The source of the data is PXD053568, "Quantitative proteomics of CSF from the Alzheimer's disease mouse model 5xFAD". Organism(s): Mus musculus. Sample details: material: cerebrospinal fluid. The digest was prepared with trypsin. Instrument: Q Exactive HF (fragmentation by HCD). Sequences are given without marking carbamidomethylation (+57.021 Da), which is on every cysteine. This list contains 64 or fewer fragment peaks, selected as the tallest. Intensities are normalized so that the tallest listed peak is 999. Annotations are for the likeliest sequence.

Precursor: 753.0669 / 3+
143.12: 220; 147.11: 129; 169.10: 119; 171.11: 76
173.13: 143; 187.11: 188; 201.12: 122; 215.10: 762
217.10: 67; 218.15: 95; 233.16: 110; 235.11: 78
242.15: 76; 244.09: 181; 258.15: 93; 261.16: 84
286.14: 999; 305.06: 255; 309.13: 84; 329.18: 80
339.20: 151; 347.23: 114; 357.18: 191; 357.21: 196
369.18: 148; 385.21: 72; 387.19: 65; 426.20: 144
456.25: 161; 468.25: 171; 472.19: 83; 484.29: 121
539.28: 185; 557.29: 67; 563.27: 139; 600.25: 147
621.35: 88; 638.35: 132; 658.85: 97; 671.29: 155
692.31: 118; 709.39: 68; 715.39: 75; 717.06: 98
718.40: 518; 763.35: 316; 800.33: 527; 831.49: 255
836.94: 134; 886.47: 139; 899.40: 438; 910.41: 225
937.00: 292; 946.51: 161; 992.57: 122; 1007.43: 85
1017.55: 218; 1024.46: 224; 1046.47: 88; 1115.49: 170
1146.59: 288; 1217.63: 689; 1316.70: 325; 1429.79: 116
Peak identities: 147.11 = y1, 347.23 = y3, 484.29 = y4, 621.35 = y5, 718.40 = y6, 831.49 = y7, 946.51 = y8, 1017.55 = y9, 1146.59 = y10, 1217.63 = y11, 1316.70 = y12, 658.85 = y12(2+), 1429.79 = y13, 715.39 = y13(2+), 836.94 = y16(2+), 886.47 = y17(2+), 937.00 = y18(2+), 215.10 = b2, 286.14 = b3, 385.21 = b4, 468.25 = b5-H2O, 187.11 = a2, 258.15 = a3, 357.21 = a4, 143.12 = internal AV-CO, 171.11 = internal AV, 173.13 = internal VT-CO, 201.12 = internal VT, 242.15 = internal GAL, 244.09 = internal DGA, 357.18 = internal DGAL, 387.19 = internal DAVT
Interpretation: VDAVTVDGALVAEADLPHHSLK (confidence 99%)
Molecular formula: C99H161N27O33; Precursor mass error: +1.7 ppm; Bonds covered: 17 of 21; From protein: Inhibitor of carbonic anhydrase (Inhca, Q9DBD0); Species: Mus musculus; Measured neutral mass: 2256.179 Da